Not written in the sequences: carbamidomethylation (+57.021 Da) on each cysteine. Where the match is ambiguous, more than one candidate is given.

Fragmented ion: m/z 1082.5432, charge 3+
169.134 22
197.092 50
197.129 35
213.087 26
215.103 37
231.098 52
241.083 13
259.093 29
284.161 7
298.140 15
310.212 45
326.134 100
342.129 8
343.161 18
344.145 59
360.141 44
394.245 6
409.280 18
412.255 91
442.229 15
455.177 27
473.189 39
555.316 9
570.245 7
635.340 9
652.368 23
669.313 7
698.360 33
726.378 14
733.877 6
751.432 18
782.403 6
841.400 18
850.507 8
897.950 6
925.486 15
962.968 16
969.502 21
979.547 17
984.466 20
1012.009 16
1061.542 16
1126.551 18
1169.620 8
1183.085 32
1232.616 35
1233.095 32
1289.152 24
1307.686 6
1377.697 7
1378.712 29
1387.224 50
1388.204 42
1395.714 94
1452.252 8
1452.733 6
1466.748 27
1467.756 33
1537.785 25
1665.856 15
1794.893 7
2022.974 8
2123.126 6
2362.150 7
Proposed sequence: [Acetyl]-ATEEPVIVNEVVEEQAAPETVKDEANPPAK
Reliability: high, 99%
Precursor error: +2.8 ppm; Bond coverage: 19 of 29; From protein: Histone H1 (P37218); Position in protein: 2-31; Protein's organism: Solanum lycopersicum; Observed mass: 3244.608 Da; Residues the ladder does not order: A1-T2, N9-E10, V12-E13, P18-E19, T20-V21, E24-N26, P27-K30
Fragment assignments: 169.134 int. PV-CO | 197.092 b(2)-H2O | 197.129 int. PV | 213.087 int. TE-H2O | 215.103 b(2) | 231.098 int. TE | 241.083 int. EE-H2O | 259.093 int. EE | 298.140 int. APE | 310.212 int. PVI | 326.134 b(3)-H2O | 342.129 int. TEE-H2O | 343.161 int. VNE | 344.145 b(3) | 360.141 int. TEE | 394.245 y(4)-H2O | 409.280 int. PVIV | 412.255 y(4) | 442.229 int. VNEV | 455.177 b(4)-H2O | 473.189 b(4) | 555.316 int. PETVK | 570.245 b(5) | 652.368 int. PVIVNE | 669.313 b(6) | 698.360 y(13)++ | 726.378 y(7) | 733.877 y(14)++ | 782.403 b(7) | 841.400 y(8) | 897.950 y(17)++ | 969.502 y(9) | 1012.009 y(19)++ | 1061.542 y(20)++ | 1169.620 y(11) | 1183.085 y(22)++ | 1232.616 y(23)++ | 1289.152 y(24)++ | 1377.697 y(13)-H2O | 1387.224 y(26)++ | 1395.714 y(13) | 1466.748 y(14) | 1467.756 y(14) isotope | 1537.785 y(15) | 1665.856 y(16) | 1794.893 y(17) | 2022.974 y(19)

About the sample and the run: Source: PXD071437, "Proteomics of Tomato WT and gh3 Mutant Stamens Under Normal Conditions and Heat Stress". Sample origin: Solanum lycopersicum. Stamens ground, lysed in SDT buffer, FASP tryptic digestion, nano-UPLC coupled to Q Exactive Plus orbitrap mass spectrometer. The sample: strain: Micro-Tom; material: stamens from 10 mm floral buds. Enzymatic digestion was performed using trypsin.